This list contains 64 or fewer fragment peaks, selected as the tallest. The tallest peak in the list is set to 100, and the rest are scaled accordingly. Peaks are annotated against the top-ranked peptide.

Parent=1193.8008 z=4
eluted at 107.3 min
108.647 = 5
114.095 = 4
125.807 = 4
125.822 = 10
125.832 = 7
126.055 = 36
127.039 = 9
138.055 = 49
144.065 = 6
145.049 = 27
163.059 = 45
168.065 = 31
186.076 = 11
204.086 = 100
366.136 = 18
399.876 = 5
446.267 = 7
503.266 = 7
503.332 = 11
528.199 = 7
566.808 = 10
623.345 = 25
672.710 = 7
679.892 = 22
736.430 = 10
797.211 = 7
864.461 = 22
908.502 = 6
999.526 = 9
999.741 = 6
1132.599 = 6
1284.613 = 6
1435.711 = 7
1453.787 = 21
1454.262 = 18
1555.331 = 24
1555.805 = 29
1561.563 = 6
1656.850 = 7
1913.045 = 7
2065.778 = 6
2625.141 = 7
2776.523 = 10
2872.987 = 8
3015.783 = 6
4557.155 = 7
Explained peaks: 446.27 -> y4 | 864.46 -> y8 | 1435.71 -> y14 | 1132.60 -> b10 | 566.81 -> b10^2 | 623.35 -> b11^2 | 679.89 -> b12^2 | 736.43 -> b13^2 | 908.50 -> b17^2 | 1913.05 -> b18-NH3 | 138.06 -> oxonium HexNAc fragment | 144.07 -> oxonium HexNAc fragment | 168.07 -> oxonium HexNAc-2H2O | 186.08 -> oxonium HexNAc-H2O | 204.09 -> oxonium HexNAc | 366.14 -> oxonium HexHexNAc | 528.20 -> oxonium Hex2HexNAc | 1453.79 -> Y0^2 | 1555.33 -> Y1^2 | 1656.85 -> Y2^2
Peptide call: LSLHRPALEDLLLGSEAN[Glycan:HexNAc2Hex9]LTCTLTGLR at M+1
How sure: good
Mods: an N-glycan of composition HexNAc2Hex9 on N18
Intensity explained: 57%
Neutral mass: 4771.174 Da (M+1 peak)
Order not fixed by the main ion series: L1-D10, G14-A17, N18-L19, T20-L23, T24-R27

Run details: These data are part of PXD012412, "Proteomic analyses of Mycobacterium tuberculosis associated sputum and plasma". The study covers Mycobacterium tuberculosis and Homo sapiens. Conditions of this sample: extract: FASP tryptic digest. The proteins had been digested by trypsin. Peptides were fragmented with HCD and the spectra were recorded on Q Exactive.